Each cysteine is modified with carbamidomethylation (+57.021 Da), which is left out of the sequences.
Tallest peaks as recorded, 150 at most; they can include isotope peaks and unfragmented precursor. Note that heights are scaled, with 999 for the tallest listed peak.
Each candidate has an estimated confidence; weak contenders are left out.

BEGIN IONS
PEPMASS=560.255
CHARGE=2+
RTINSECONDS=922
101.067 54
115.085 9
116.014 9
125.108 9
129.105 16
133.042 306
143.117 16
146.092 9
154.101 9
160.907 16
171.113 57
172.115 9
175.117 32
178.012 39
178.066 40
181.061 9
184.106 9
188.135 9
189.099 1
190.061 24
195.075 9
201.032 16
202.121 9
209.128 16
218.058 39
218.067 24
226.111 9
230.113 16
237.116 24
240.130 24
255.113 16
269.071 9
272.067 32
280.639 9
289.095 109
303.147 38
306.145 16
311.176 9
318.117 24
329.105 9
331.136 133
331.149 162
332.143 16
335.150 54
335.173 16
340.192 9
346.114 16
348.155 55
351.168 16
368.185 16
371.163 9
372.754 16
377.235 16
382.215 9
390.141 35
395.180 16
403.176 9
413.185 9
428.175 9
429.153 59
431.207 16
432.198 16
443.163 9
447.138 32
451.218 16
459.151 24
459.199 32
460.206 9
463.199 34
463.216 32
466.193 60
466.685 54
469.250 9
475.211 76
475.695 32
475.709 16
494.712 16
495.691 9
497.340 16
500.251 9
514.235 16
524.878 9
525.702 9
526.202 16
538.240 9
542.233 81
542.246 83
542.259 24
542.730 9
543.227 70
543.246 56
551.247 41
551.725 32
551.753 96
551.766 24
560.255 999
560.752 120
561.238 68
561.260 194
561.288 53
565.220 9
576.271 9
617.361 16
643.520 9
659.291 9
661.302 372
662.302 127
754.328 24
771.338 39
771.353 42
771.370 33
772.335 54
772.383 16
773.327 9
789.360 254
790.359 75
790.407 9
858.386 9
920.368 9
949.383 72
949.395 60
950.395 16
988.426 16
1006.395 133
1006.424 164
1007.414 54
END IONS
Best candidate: LGCQTPQCR
P(correct): 0.99
Modified residues: only the fixed ones
Share of listed intensity explained: 67%
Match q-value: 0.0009
Source protein: Peptidase A1 domain-containing protein (VitviT2T_025911, A0ABY9DKU4)
Residues: 213-221
Taxon: Vitis vinifera
Ions assigned:
- Imm-C(cam), 133.042
- a2, 143.117
- b2, 171.113
- b2 isotope, 172.115
- y1, 175.117
- internal GC-CO, 190.061
- internal QT-CO, 202.121
- internal GC, 218.058
- internal QT, 230.113
- y4(2+), 280.639
- internal CQ, 289.095
- a3, 303.147
- y2-NH3, 318.117
- b3, 331.149
- y2, 335.150
- internal GCQ, 346.114
- internal CQT, 390.141
- y6(2+), 395.180
- a4, 431.207
- b4, 459.199
- b4 isotope, 460.206
- y3, 463.216
- y7-H2O(2+), 466.193
- y7-NH3(2+), 466.685
- y7(2+), 475.211
- y7(2+) isotope, 475.709
- y8-H2O(2+), 494.712
- b5-H2O, 542.233
- y4-H2O, 542.246
- b5-NH3, 543.227
- prec-H2O(2+), 551.247
- prec-NH3(2+), 551.753
- prec(2+), 560.255
- prec(2+) isotope, 560.752
- y5, 661.302
- y5 isotope, 662.302
- y6-H2O, 771.353
- y6-NH3, 772.335
- y6-NH3 isotope, 773.327
- y6, 789.360
- y6 isotope, 790.359
- y7, 949.395
- y7 isotope, 950.395
- y8-H2O, 988.426
- y8, 1006.424
- y8 isotope, 1007.414

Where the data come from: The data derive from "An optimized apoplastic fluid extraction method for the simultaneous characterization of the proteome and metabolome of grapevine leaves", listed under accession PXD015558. The sample was prepared from Vitis vinifera. The sample: material: leaf apoplastic fluid; extract: apoplastic proteins, methanol/ammonium acetate precipitated, in-gel trypsin digest. Enzymatic digestion was performed using trypsin. Instrument | TripleTOF 6600.